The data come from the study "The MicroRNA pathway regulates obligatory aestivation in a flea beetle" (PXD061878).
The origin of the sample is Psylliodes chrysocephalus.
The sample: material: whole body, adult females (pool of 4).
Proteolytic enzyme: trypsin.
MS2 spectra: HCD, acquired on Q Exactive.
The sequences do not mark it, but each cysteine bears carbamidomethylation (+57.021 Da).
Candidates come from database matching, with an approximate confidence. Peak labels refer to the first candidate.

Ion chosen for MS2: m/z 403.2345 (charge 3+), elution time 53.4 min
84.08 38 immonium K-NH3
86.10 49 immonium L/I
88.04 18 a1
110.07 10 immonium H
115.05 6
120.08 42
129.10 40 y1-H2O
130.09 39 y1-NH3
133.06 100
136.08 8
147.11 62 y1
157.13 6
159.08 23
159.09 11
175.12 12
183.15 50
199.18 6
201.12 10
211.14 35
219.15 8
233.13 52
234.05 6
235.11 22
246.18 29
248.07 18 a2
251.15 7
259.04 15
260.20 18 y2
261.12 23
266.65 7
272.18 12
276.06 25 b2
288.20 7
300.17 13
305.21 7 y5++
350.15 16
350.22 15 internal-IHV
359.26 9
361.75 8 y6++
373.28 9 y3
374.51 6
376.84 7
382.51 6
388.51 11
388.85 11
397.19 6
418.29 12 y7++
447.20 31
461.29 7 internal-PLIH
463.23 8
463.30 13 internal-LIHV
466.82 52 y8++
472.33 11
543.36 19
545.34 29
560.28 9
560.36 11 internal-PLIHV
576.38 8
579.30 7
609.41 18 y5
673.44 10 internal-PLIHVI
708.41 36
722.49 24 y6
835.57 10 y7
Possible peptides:
1. DCPLIHVILK	high
Modifications: only the fixed ones | Theoretical neutral mass: 1206.6795 Da | Error: +1.8 ppm | Matched intensity: 41% | Cleavages seen: 7 of 9 | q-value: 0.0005 | Protein's organism: Psylliodes chrysocephalus | Observed mass: 1206.682 Da | Residues whose order the peaks leave open: D1-C2, H6-V7